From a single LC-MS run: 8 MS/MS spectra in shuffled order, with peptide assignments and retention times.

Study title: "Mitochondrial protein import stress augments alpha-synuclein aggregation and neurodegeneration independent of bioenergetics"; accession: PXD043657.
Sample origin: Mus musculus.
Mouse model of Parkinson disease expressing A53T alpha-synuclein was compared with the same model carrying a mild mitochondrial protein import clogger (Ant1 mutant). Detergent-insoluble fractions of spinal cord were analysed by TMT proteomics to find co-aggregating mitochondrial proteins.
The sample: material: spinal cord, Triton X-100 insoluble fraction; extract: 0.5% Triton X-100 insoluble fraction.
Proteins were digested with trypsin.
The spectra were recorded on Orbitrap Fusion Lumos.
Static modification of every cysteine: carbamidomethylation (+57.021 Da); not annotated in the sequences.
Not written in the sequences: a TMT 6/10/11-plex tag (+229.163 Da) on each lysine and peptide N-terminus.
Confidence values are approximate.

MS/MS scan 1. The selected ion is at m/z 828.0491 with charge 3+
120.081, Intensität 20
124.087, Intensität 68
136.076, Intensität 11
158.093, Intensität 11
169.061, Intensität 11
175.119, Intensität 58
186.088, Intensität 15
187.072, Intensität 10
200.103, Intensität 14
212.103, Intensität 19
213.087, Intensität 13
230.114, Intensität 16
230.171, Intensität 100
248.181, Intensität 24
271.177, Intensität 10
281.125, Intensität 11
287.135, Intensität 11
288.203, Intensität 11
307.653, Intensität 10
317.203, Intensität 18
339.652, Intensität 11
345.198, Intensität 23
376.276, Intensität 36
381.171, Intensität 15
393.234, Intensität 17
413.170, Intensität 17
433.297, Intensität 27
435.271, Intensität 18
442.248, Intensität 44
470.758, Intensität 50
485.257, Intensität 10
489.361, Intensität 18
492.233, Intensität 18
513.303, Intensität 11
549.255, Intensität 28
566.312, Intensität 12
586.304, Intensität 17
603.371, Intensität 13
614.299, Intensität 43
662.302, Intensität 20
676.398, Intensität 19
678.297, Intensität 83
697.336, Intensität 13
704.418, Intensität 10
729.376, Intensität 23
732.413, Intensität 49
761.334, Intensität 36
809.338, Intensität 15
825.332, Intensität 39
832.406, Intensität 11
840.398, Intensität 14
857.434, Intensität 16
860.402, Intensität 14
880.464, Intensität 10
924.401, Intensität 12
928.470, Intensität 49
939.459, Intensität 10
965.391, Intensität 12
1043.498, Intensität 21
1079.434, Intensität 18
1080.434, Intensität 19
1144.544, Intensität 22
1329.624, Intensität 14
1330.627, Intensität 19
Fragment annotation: y(1) 175.119; y(2) 288.203; y(3) 435.271; y(4) 566.312; y(5) 729.376; y(6) 857.434; y(7) 928.470; y(8) 1043.498; y(9) 1144.544; y(11) 1329.624; b(1) 345.198; b(2) 492.233; b(3) 549.255; b(4) 678.297; b(5) 825.332; b(6) 924.401; y(1)-NH3 158.093; y(2)-NH3 271.177; b(3)-CH4SO 485.257; b(4)-CH4SO 614.299; b(5)-CH4SO 761.334; b(6)-CH4SO 860.402; a(1) 317.203; internal TQG 287.135; imm. F 120.081; imm. Y 136.076; cleaved tag 230.171; y(11) isotope 1330.627
Proposed peptide: DM(ox)GEM(ox)VTQGQTDAQYMFLR
ID confidence: secure
RT: 91.9 min

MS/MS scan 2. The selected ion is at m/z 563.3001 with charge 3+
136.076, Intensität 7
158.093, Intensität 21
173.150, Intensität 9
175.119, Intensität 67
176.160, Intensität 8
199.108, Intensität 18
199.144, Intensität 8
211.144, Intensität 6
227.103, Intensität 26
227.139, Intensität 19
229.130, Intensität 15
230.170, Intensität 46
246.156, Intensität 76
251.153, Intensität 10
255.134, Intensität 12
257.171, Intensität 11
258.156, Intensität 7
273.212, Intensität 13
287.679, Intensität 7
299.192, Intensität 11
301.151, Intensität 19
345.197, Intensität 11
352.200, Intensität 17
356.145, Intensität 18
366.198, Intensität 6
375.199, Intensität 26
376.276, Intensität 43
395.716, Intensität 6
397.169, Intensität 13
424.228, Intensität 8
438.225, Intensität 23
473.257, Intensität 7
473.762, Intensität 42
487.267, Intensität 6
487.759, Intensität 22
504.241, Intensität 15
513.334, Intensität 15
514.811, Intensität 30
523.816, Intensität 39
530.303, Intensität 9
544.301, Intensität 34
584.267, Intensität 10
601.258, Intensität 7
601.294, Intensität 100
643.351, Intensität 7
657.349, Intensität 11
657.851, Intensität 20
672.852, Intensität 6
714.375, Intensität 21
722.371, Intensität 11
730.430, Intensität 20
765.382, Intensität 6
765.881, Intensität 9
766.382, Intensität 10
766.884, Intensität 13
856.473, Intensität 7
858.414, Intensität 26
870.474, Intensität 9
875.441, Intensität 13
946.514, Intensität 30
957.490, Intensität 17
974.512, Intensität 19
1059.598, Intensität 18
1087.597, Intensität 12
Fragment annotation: y(1) 175.119; y(2) 246.156; y(3) 375.199; y(4) 504.241; y(5) 601.294; y(5)^2 301.151; y(6) 714.375; y(8) 870.474; b(1) 345.197; b(2)^2 251.153; b(4)^2 366.198; b(6) 875.441; b(6)^2 438.225; b(7) 974.512; b(7)^2 487.759; b(8) 1087.597; b(8)^2 544.301; b(10)^2 657.349; y(1)-NH3 158.093; y(2)-NH3 229.130; y(5)-NH3 584.267; b(6)-NH3 858.414; a(7) 946.514; a(8) 1059.598; internal PE-CO 199.108; internal LP 211.144; internal PE 227.103; internal RT 258.156; internal PEE 356.145; cleaved tag 230.170
Proposed peptide: DRTESGVLPEEAR
ID confidence: secure
RT: 43.6 min

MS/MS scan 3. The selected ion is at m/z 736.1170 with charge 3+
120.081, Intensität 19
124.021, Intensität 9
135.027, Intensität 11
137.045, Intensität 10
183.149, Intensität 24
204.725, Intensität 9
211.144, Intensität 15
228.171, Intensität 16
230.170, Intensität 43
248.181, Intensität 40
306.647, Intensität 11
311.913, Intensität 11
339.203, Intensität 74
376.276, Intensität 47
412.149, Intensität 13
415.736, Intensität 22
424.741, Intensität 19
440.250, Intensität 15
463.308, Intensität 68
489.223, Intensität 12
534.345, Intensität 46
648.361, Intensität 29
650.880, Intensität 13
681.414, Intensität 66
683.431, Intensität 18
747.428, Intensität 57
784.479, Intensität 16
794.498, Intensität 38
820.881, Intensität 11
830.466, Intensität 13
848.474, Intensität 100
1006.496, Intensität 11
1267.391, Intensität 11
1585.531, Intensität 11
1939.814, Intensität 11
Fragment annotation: y(1) 376.276; y(2) 463.308; y(3) 534.345; y(4) 681.414; y(5) 794.498; b(4) 648.361; b(5) 747.428; b(6) 848.474; b(5)-CH4SO 683.431; b(6)-CH4SO 784.479; b(6)-H2O 830.466; internal PL-CO 183.149; internal PL 211.144; internal PLQ 339.203; internal TPLQ 440.250; imm. F 120.081; cleaved tag 230.170
Proposed peptide: GM(ox)TLVTPLQLLLFASK
ID confidence: secure
RT: 129.7 min

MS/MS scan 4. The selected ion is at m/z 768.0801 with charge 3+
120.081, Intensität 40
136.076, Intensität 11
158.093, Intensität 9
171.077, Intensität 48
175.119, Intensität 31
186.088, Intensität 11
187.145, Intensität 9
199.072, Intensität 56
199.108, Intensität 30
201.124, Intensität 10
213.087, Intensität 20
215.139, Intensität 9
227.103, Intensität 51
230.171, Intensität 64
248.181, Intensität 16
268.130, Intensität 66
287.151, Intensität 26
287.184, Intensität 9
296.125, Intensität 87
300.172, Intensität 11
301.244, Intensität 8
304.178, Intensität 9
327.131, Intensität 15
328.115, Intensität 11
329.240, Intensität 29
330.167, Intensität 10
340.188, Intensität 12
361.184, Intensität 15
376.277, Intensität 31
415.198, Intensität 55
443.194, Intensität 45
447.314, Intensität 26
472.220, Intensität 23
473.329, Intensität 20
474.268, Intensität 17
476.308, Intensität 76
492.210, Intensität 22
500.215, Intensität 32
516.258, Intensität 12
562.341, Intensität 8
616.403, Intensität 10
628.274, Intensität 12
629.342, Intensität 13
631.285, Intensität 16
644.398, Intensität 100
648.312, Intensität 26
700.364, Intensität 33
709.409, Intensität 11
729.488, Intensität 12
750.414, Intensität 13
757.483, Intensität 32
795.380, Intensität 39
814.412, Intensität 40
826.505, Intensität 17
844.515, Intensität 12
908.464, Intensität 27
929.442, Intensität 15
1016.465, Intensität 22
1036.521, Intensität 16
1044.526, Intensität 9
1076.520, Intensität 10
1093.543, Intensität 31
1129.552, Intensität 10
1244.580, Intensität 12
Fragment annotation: y(1) 175.119; y(3) 361.184; y(4) 474.268; y(6) 700.364; y(7) 814.412; y(8) 929.442; y(9) 1016.465; y(10) 1129.552; y(11) 1244.580; b(1) 329.240; b(2) 476.308; b(4) 644.398; b(5) 757.483; b(6) 844.515; y(1)-NH3 158.093; b(6)-H2O 826.505; a(1) 301.244; a(4) 616.403; a(5) 729.488; internal DNP 327.131; internal TLD 330.167; internal PEL 340.188; imm. F 120.081; cleaved tag 230.171
Proposed peptide: VFPALSTLDLSDNPELGER
ID confidence: secure
RT: 119.8 min

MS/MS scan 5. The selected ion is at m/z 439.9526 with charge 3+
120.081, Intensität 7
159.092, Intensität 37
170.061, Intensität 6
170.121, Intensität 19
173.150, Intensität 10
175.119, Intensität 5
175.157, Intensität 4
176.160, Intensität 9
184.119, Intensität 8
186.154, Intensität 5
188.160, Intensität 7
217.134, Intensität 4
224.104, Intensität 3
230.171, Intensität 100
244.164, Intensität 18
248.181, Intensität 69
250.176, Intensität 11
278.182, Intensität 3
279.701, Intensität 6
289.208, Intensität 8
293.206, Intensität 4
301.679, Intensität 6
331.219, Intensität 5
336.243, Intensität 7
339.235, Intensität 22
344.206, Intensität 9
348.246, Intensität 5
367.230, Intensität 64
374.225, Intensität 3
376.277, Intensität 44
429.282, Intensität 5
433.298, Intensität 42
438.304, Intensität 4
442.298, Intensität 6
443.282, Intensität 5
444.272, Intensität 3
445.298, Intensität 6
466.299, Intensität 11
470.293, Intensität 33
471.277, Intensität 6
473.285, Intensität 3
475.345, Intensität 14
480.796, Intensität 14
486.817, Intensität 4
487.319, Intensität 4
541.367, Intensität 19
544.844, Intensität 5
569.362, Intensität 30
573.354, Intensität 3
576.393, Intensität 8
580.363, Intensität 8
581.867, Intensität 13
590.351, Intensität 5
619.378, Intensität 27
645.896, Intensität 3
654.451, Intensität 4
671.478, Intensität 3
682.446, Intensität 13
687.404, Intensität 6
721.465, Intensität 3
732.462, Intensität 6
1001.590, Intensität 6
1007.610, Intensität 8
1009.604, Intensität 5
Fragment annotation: y(1) 376.277; y(2) 433.298; y(3) 619.378; y(4) 732.462; b(1) 331.219; b(2) 487.319; b(2)^2 244.164; b(5)^2 443.282; y(3)-NH3^2 301.679; b(2)-NH3 470.293; b(3)-NH3 569.362; b(4)-NH3 682.446; imm. W 159.092; cleaved tag 230.171
Proposed peptide: TRVIWGK
ID confidence: secure
RT: 60.1 min

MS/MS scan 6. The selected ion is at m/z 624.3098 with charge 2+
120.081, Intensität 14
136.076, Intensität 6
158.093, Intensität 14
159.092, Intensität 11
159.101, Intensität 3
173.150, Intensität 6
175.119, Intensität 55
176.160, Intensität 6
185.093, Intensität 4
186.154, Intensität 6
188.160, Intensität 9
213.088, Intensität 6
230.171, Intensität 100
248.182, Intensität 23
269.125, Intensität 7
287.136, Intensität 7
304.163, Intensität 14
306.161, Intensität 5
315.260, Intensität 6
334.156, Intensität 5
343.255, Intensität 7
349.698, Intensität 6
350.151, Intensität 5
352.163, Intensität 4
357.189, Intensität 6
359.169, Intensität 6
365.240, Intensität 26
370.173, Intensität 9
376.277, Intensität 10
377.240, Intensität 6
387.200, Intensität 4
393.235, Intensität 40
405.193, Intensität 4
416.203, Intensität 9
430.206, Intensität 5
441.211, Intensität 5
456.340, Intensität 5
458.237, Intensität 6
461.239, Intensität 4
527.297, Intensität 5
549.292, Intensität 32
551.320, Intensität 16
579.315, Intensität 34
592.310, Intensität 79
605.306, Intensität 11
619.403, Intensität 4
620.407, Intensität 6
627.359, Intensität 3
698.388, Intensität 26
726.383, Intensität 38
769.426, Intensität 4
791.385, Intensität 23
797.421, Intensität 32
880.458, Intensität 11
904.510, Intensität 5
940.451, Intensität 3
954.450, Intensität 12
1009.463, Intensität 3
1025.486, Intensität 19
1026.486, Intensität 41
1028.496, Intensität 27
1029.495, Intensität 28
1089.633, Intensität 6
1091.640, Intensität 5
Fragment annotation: y(1) 175.119; y(2) 304.163; b(1) 393.235; b(2) 579.315; b(3) 726.383; b(4) 797.421; y(1)-NH3 158.093; y(2)-NH3 287.136; y(3)-CH4SO 387.200; y(4)-CH4SO 458.237; y(5)-CH4SO 605.306; y(6)-CH4SO 791.385; b(5)-CH4SO 880.458; a(1) 365.240; a(2) 551.320; a(3) 698.388; a(4) 769.426; prec-CH4SO^2 592.310; internal WFA 405.193; imm. F 120.081; imm. Y 136.076; imm. W 159.092; cleaved tag 230.171
Proposed peptide: YWFAM(ox)ER
ID confidence: secure
RT: 76.1 min

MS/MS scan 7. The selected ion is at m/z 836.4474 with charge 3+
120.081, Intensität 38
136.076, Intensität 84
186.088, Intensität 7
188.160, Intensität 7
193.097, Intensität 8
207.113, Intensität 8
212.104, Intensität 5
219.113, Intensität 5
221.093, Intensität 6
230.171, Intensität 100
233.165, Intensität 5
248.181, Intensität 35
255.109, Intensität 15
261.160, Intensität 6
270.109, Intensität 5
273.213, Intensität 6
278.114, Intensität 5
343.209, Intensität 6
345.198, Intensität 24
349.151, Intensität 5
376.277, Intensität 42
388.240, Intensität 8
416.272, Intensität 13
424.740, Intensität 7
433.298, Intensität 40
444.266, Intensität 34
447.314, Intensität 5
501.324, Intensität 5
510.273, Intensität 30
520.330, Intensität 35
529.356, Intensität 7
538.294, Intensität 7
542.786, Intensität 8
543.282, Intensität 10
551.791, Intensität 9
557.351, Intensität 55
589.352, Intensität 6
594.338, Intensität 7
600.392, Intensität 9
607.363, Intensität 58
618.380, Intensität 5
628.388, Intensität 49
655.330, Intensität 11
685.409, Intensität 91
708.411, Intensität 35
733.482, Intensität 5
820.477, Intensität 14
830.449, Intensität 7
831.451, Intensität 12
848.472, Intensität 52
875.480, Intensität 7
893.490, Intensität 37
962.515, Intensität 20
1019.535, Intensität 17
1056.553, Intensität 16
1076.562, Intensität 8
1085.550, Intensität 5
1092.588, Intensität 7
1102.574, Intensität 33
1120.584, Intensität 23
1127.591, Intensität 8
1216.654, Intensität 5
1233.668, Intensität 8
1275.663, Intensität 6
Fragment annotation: y(1) 376.277; y(2) 433.298; y(3) 520.330; y(4) 607.363; y(5) 708.411; y(7) 893.490; y(8) 1056.553; y(9) 1127.591; b(1) 345.198; b(2) 444.266; b(3) 557.351; b(4) 628.388; b(5) 685.409; b(6) 848.472; b(7) 962.515; b(8) 1019.535; b(9) 1120.584; b(10) 1233.668; y(4)-H2O 589.352; y(7)-H2O 875.480; b(9)-H2O 1102.574; b(10)-NH3 1216.654; a(2) 416.272; a(3) 529.356; a(4) 600.392; a(6) 820.477; a(9) 1092.588; prec-H2O^3 830.449; internal GQ 186.088; internal GY-CO 193.097; internal FA 219.113; internal GY 221.093; internal IF-CO 233.165; internal IF 261.160; internal YN 278.114; internal YGQ 349.151; imm. F 120.081; imm. Y 136.076; cleaved tag 230.171
Proposed peptide: DVLAGYNGTIFAYGQTSSGK
ID confidence: secure
RT: 107.2 min

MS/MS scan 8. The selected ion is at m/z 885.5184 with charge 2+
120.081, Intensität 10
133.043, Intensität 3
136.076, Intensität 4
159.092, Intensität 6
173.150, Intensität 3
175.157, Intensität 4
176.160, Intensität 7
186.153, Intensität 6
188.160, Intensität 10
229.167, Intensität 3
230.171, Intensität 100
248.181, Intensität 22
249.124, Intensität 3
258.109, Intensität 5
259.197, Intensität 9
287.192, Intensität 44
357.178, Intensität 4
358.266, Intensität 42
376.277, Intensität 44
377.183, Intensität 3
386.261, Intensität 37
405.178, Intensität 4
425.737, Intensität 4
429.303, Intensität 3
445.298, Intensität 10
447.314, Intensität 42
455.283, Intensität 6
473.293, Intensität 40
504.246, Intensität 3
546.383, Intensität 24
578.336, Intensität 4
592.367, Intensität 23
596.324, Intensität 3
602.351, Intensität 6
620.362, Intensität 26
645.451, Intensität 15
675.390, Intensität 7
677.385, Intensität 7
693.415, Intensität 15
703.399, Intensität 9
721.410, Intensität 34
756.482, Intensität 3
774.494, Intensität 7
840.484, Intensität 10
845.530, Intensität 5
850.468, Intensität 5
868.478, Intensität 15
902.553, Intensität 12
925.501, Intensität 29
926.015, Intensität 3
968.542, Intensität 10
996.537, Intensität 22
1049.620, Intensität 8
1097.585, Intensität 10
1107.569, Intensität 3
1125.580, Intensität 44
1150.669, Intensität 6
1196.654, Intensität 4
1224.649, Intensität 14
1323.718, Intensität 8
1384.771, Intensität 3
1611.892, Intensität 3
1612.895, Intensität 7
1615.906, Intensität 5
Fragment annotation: y(1) 376.277; y(2) 447.314; y(3) 546.383; y(4) 645.451; y(5) 774.494; y(6) 845.530; y(7) 902.553; y(8) 1049.620; y(9) 1150.669; y(11) 1384.771; b(1) 287.192; b(2) 386.261; b(3) 473.293; b(4) 620.362; b(5) 721.410; b(6) 868.478; b(7) 925.501; b(8) 996.537; b(9) 1125.580; b(10) 1224.649; b(11) 1323.718; y(2)-H2O 429.303; y(5)-H2O 756.482; b(3)-H2O 455.283; b(4)-H2O 602.351; b(5)-H2O 703.399; b(6)-H2O 850.468; b(9)-H2O 1107.569; a(1) 259.197; a(2) 358.266; a(3) 445.298; a(4) 592.367; a(5) 693.415; a(6) 840.484; a(8) 968.542; a(9) 1097.585; a(10) 1196.654; internal FT 249.124; internal GAE 258.109; internal GAEV 357.178; internal TFGA 377.183; internal FGAE 405.178; imm. F 120.081; cleaved tag 230.171
Proposed peptide: GVSFTFGAEVVAK
ID confidence: secure
RT: 101.1 min